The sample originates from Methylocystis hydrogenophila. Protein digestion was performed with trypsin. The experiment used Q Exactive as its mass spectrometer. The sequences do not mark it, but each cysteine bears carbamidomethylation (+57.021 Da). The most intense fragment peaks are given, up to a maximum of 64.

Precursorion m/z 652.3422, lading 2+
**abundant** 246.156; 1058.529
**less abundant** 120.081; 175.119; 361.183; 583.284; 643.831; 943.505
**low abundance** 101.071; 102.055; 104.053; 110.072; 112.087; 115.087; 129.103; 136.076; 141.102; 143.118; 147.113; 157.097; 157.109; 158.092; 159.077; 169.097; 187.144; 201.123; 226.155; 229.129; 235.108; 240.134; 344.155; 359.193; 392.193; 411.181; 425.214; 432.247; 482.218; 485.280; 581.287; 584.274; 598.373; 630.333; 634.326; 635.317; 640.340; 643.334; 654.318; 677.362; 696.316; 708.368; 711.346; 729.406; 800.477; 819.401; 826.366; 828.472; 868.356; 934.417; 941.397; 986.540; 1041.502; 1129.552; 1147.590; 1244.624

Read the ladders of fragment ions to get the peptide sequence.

The precursor's neutral mass is 1302.670 Da, given m/z 652.3422 and charge 2+.

Here is the y series, read from the C-terminus and starting from water plus a proton (19.018):
y1 175.119: +156.101 = R
y2 246.156: +71.037 = A
y3 361.183: +115.027 = D
y(n) 819.401: +458.218 = a gap, left open
y(n) 1147.590: +328.189 = a gap, left open
Taking the last y ion from MH+ leaves 156.09 = R

b series, read from the N-terminus, beginning at a proton (1.007):
b(n) 485.280: +484.273 = a gap, left open
b(n) 598.373: +113.093 = L/I
b(n) 729.406: +131.033 = M
b(n) 828.472: +99.066 = V
b(n) 943.505: +115.033 = D
b(n) 1058.529: +115.024 = D
b(n) 1129.552: +71.023 = A
From the final b ion to the whole peptide (MH+ minus water): 156.11 = R

Combined: R[328.189]LMVDDAR. These steps give only the mass of each gap. Read L as L or I.

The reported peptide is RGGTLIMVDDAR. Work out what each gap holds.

The gap of 328.189 is GGTL, calculated 328.175.
Calculated mass 1302.671 Da; observed 1302.670 Da.

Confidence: 0.99
What each peak is: 246.156 y2, 1058.529 b10, 643.831 precursor-NH3²⁺, 175.119 y1, 943.505 b9, 361.183 y3, 1041.502 b10-NH3, 1147.590 y11, 643.334 precursor-H2O²⁺, 157.109 y1-H2O, 598.373 b6, 158.092 y1-NH3, 729.406 b7, 229.129 y2-NH3, 1129.552 b11, 819.401 y7, 104.053 immonium M, 828.472 b8, 800.477 a8, 112.087 immonium R-NH3, 485.280 b5, 159.077 int. GT, 344.155 y3-NH3